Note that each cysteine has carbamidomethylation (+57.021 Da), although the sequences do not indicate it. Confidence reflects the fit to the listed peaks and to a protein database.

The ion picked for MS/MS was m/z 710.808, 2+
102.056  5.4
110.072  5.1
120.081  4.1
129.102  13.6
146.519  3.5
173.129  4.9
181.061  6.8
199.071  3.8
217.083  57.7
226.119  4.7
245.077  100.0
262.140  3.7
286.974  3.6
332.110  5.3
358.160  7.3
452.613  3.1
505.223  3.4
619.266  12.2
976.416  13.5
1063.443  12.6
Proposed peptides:
1. DELSDEINNEDK (99%)
Chemical formula: C56H89N15O28
Intensity explained: 86%
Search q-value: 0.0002
Protein's organism: Sordaria macrospora
Observed mass: 1419.601 Da
Order not fixed by the main ion series: D1-E2, D5-I7, N9-E10, D11-K12
Annotated peaks: 245.077 b2 | 217.083 a2 | 129.102 y1-H2O | 976.416 y8 | 1063.443 y9 | 619.266 y5 | 358.160 b3 | 102.056 E immonium | 332.110 internal SDE | 262.140 y2 | 505.223 y4

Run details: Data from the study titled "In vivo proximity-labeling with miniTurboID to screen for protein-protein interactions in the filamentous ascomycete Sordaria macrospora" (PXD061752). Sample from Sordaria macrospora. Experimental condition: material: mycelium, biotin affinity-enriched proteins; medium: Biomalt maize medium. The peptides result from digestion with trypsin. The instrument used was Q Exactive HF. Peaks come from MaxQuant's processed lists, in which most multiply charged fragments are given as 1+.